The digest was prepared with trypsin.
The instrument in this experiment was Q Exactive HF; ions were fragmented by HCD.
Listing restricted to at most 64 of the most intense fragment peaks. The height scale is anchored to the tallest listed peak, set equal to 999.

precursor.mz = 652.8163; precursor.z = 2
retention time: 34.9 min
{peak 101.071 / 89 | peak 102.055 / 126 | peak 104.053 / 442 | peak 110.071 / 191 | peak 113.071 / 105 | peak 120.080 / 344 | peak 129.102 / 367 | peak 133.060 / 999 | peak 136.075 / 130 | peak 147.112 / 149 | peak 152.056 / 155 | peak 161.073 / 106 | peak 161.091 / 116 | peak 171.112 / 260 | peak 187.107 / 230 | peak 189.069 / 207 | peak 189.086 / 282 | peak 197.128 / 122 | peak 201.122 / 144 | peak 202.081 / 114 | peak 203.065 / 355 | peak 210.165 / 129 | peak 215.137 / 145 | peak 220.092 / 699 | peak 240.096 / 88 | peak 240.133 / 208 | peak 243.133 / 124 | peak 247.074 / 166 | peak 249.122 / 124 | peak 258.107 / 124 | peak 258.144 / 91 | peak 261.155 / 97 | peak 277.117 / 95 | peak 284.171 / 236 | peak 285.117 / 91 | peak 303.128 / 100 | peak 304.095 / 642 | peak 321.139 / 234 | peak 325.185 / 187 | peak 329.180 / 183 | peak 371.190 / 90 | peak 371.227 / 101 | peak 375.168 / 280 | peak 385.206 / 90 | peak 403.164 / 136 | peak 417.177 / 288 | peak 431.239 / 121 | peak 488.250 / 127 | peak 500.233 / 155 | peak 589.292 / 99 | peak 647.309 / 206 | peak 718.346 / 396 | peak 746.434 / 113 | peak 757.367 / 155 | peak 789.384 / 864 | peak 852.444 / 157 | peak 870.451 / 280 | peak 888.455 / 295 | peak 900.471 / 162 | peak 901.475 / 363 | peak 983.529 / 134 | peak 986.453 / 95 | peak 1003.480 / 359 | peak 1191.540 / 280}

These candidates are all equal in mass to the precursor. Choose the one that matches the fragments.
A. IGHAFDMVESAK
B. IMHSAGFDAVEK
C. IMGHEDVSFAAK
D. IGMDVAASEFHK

Chosen: D (IGMDVAASEFHK).

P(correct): 99%
Annotated peaks:
mz,ion
102.055,imm(E)
104.053,imm(M)
110.071,imm(H)
120.080,imm(F)
129.102,y1-H2O
147.112,y1
171.112,b2
284.171,y2
304.095,GMD internal
329.180,VAAS internal
403.164,GMDV internal
417.177,b4
431.239,y3
647.309,y5
718.346,y6
789.384,y7
870.451,y8-H2O
888.455,y8
986.453,y9-NH3
1003.480,y9
1191.540,y11